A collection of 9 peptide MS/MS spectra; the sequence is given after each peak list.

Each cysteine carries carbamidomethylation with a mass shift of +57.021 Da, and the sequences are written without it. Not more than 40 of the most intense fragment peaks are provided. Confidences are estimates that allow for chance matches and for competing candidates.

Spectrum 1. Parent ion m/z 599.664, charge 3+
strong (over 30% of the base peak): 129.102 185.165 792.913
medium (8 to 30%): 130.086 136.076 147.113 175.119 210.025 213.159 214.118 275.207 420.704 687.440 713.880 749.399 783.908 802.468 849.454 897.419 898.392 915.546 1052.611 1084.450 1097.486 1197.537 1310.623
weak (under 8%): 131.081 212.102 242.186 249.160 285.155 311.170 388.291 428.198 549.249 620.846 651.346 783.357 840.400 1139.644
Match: VISAGETSHLDGEILKK, 0.99
Modifications: none
Calculated mass: 1795.9680 Da
Measured neutral mass: 1795.970 Da
Matched peaks: [(129.102, "y1-H2O"), (130.086, "y1-NH3"), (147.113, "y1"), (185.165, "a2"), (213.159, "b2"), (242.186, "LK internal"), (275.207, "y2"), (388.291, "y3"), (620.846, "y11^2"), (687.440, "y6"), (713.880, "y13^2"), (749.399, "y14^2"), (783.908, "y15-H2O^2"), (792.913, "y15^2"), (802.468, "y7"), (849.454, "y16^2"), (915.546, "y8"), (1052.611, "y9"), (1139.644, "y10")]

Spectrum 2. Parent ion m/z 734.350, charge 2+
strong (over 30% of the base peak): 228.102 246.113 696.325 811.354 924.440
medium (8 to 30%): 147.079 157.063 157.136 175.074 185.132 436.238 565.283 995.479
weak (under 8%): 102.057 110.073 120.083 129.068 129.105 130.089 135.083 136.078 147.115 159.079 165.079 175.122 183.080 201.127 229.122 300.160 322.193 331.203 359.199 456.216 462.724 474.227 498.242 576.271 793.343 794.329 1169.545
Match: [Carbamyl]-VRSSALDMENFR, 0.99
Modifications: carbamylation on the N-terminus
Calculated mass: 1466.6936 Da
Measured neutral mass: 1466.685 Da
Matched peaks: [(102.057, "E immonium"), (120.083, "F immonium"), (147.079, "SS-CO internal"), (157.063, "SS-H2O internal"), (157.136, "AL-CO internal"), (159.079, "SA internal"), (175.074, "SS internal"), (175.122, "y1"), (185.132, "AL internal"), (201.127, "LD-CO internal"), (228.102, "SSA-H2O internal"), (229.122, "LD internal"), (246.113, "SSA internal"), (300.160, "ALD internal"), (322.193, "y2"), (359.199, "SSAL internal"), (436.238, "y3"), (462.724, "y7^2"), (498.242, "y8^2"), (565.283, "y4"), (576.271, "y10-H2O^2"), (696.325, "y5"), (793.343, "y6-H2O"), (794.329, "y6-NH3"), (811.354, "y6"), (924.440, "y7"), (995.479, "y8"), (1169.545, "y10")]

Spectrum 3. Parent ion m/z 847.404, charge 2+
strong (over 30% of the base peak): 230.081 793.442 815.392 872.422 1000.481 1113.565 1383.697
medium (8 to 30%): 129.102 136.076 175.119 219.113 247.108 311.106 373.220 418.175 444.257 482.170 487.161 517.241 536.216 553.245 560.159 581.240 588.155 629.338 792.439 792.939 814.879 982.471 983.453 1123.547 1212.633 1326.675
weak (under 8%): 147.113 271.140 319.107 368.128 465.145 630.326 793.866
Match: YM[Oxidation]GNVLQGGEGQAPTR, 0.99
Modifications: oxidation on M2
Calculated mass: 1692.7890 Da
Measured neutral mass: 1692.793 Da
Matched peaks: [(136.076, "Y immonium"), (175.119, "y1"), (247.108, "b2-CH4SO"), (271.140, "GNV internal"), (311.106, "b2"), (319.107, "M[Oxidation]GN internal"), (368.128, "b3"), (373.220, "y3"), (418.175, "b4-CH4SO"), (444.257, "y4"), (465.145, "b4-NH3"), (482.170, "b4"), (517.241, "b5-CH4SO"), (553.245, "a5"), (581.240, "b5"), (629.338, "y6"), (630.326, "b6-CH4SO"), (872.422, "y9"), (982.471, "y10-H2O"), (983.453, "y10-NH3"), (1000.481, "y10"), (1113.565, "y11"), (1212.633, "y12"), (1326.675, "y13"), (1383.697, "y14")]

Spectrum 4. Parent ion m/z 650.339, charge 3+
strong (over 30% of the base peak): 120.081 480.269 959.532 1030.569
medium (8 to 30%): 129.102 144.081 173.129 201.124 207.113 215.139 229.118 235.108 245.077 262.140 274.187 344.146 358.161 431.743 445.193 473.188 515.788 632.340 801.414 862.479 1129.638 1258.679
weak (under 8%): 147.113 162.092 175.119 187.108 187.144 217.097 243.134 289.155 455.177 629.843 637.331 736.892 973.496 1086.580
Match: FSIEDVEVAPPKAYEVR, 0.99
Modifications: none
Calculated mass: 1947.9942 Da
Measured neutral mass: 1947.995 Da
Matched peaks: [(120.081, "F immonium"), (173.129, "SI-CO internal"), (175.119, "y1"), (201.124, "SI internal"), (207.113, "a2"), (215.139, "IE-CO internal"), (217.097, "b2-H2O"), (229.118, "VE internal"), (235.108, "b2"), (243.134, "IE internal"), (245.077, "ED internal"), (274.187, "y2"), (344.146, "EDV internal"), (358.161, "IED internal"), (431.743, "y7^2"), (445.193, "SIED internal"), (473.188, "EDVE internal"), (480.269, "y8^2"), (515.788, "y9^2"), (629.843, "y11^2"), (637.331, "y5"), (736.892, "y13^2"), (801.414, "y14^2"), (862.479, "y7"), (959.532, "y8"), (1030.569, "y9"), (1129.638, "y10"), (1258.679, "y11")]

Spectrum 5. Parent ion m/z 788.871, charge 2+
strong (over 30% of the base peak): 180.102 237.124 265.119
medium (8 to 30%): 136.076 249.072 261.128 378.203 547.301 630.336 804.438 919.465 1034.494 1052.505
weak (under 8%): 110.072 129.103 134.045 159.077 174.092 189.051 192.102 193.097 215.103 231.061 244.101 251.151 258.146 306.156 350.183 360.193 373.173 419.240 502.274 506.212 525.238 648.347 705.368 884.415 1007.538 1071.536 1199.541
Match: TYIM[Oxidation]PAHLQTGVDD, 0.99
Modifications: oxidation on M4
Calculated mass: 1575.7239 Da
Measured neutral mass: 1575.727 Da
Matched peaks: [(110.072, "H immonium"), (134.045, "y1"), (136.076, "Y immonium"), (159.077, "TG internal"), (215.103, "VD internal"), (231.061, "y2-H2O"), (237.124, "a2"), (249.072, "y2"), (251.151, "HL internal"), (258.146, "TGV internal"), (261.128, "IM[Oxidation] internal"), (265.119, "b2"), (306.156, "PAH internal"), (360.193, "b3-H2O"), (373.173, "TGVD internal"), (378.203, "b3"), (419.240, "PAHL internal"), (506.212, "y5"), (525.238, "b4"), (547.301, "PAHLQ internal"), (648.347, "PAHLQT internal"), (884.415, "y8"), (1007.538, "b9-CH4SO"), (1034.494, "y10-H2O"), (1052.505, "y10"), (1071.536, "b9"), (1199.541, "y11")]

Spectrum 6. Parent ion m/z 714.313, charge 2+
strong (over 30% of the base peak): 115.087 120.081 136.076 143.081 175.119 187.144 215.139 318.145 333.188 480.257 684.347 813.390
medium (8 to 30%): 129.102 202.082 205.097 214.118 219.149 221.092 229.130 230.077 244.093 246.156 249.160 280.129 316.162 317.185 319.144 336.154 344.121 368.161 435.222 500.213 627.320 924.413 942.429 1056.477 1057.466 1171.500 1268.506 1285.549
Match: [Carbamyl]-VNDNEEGFFSAR, 0.99
Modifications: carbamylation on the N-terminus
Calculated mass: 1426.6113 Da
Measured neutral mass: 1426.611 Da
Matched peaks: [(115.087, "a1"), (120.081, "F immonium"), (143.081, "b1"), (175.119, "y1"), (202.082, "ND-CO internal"), (205.097, "GF internal"), (229.130, "a2"), (230.077, "ND internal"), (244.093, "NE internal"), (246.156, "y2"), (316.162, "y3-NH3"), (333.188, "y3"), (344.121, "NDN internal"), (480.257, "y4"), (627.320, "y5"), (684.347, "y6"), (813.390, "y7"), (924.413, "y8-H2O"), (942.429, "y8"), (1056.477, "y9"), (1171.500, "y10"), (1268.506, "y11-NH3"), (1285.549, "y11")]

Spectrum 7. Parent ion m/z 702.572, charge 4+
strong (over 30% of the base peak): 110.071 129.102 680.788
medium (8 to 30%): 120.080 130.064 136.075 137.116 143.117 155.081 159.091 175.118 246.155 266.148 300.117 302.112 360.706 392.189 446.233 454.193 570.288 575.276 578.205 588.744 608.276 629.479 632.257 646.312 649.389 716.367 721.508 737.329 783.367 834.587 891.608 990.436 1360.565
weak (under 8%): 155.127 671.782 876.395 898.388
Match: [Acetyl]-M[Oxidation]DKEETKDWILPSDYDHAEAEAR, 0.99
Modifications: acetylation on the N-terminus and oxidation on M1
Calculated mass: 2806.2392 Da
Measured neutral mass: 2806.259 Da
Matched peaks: [(110.071, "H immonium"), (136.075, "Y immonium"), (159.091, "W immonium"), (175.118, "y1"), (246.155, "y2"), (300.117, "PSD internal"), (302.112, "DW internal"), (392.189, "y7^2"), (446.233, "y4"), (454.193, "y12^3"), (575.276, "y5"), (578.205, "PSDYD internal"), (588.744, "y10^2"), (632.257, "y11^2"), (646.312, "y6"), (671.782, "y12-H2O^2"), (680.788, "y12^2"), (737.329, "y13^2"), (783.367, "y7"), (898.388, "y8"), (1360.565, "y12")]

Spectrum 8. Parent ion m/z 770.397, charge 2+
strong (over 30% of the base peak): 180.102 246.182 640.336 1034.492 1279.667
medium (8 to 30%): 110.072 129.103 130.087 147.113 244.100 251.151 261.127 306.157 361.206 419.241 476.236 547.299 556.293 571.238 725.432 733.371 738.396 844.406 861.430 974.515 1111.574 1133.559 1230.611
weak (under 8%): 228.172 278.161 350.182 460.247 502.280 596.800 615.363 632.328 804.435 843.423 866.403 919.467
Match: IM[Oxidation]PAHLQTGVDDVK, 0.99
Modifications: oxidation on M2
Calculated mass: 1538.7763 Da
Measured neutral mass: 1538.779 Da
Matched peaks: [(110.072, "H immonium"), (129.103, "y1-H2O"), (130.087, "y1-NH3"), (147.113, "y1"), (228.172, "y2-H2O"), (246.182, "y2"), (251.151, "HL internal"), (261.127, "b2"), (306.157, "PAH internal"), (361.206, "y3"), (419.241, "PAHL internal"), (476.236, "y4"), (502.280, "b5-CH4SO"), (547.299, "PAHLQ internal"), (556.293, "y10^2"), (615.363, "b6-CH4SO"), (632.328, "y6"), (640.336, "y12^2"), (733.371, "y7"), (738.396, "p-CH4SO^2"), (843.423, "y8-H2O"), (844.406, "y8-NH3"), (861.430, "y8"), (974.515, "y9"), (1111.574, "y10"), (1230.611, "b12-CH4SO"), (1279.667, "y12")]

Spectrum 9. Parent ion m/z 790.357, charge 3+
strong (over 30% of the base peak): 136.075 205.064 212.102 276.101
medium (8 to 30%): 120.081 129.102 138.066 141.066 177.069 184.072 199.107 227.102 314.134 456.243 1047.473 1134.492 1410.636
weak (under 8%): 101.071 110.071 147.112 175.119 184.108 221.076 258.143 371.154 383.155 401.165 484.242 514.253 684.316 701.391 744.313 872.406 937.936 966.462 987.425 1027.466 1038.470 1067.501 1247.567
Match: M[Oxidation]GAPESGLAEYLFDKHTLGDSD, 0.90
Modifications: oxidation on M1
Calculated mass: 2368.0529 Da
Measured neutral mass: 2368.049 Da
Matched peaks: [(110.071, "H immonium"), (120.081, "F immonium"), (136.075, "Y immonium"), (141.066, "b2-CH4SO"), (177.069, "a2"), (199.107, "PE-CO internal"), (205.064, "b2"), (212.102, "b3-CH4SO"), (221.076, "y2"), (227.102, "PE internal"), (258.143, "SGL internal"), (276.101, "b3"), (314.134, "PES internal"), (371.154, "PESG internal"), (744.313, "y7"), (872.406, "y8"), (987.425, "y9"), (1038.470, "y19-H2O^2"), (1047.473, "y19^2"), (1134.492, "y10"), (1247.567, "y11"), (1410.636, "y12")]

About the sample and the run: The sample derives from Homo sapiens. Fragmentation | HCD.